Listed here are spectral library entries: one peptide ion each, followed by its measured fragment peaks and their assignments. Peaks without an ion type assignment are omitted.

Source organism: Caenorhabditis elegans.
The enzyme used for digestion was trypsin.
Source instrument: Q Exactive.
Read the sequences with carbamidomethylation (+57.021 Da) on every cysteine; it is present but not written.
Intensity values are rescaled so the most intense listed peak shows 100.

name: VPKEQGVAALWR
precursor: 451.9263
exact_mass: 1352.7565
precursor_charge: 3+
# m/z;Abundance;annotation
1029.546;28;y9
900.502;18;y8
772.442;16;y7
639.348;21;b6
627.851;65;y11^2
616.355;100;y5
579.322;21;y10^2
545.318;43;y4
474.284;36;y3
361.198;30;y2
355.195;10;PKE internal
175.119;36;y1
$$$$
Reliability: firm, 99%

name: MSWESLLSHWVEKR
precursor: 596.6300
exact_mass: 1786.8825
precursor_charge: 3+
# m/z;Abundance;annotation
1054.580;19;y8
941.487;57;y7
854.462;39;y6
785.407;57;y12^2
717.403;57;y5
692.376;100;y11^2
683.863;13;y11-17^2
627.847;61;y10^2
584.335;14;y9^2
471.252;11;y7^2
303.213;83;y2
274.117;12;SW internal
246.124;11;SW-28 internal
219.079;24;b2
201.123;22;SL internal
191.085;39;a2
175.119;62;y1
159.092;94;immonium W
$$$$
Reliability: good, 90%

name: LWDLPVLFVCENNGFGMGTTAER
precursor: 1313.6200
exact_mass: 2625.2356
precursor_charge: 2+
# m/z;Abundance;annotation
2098.946;48;y19
1902.822;33;y17
1789.743;56;y16
1642.687;40;y15
1543.606;76;y14
1026.459;17;y10
822.374;39;y8
634.316;14;y6
577.295;12;y5
457.280;12;PVLF internal
415.198;100;b3
375.200;8;y3
310.212;21;LPV internal
300.170;13;b2
197.128;10;PV internal
$$$$
Reliability: firm, 99%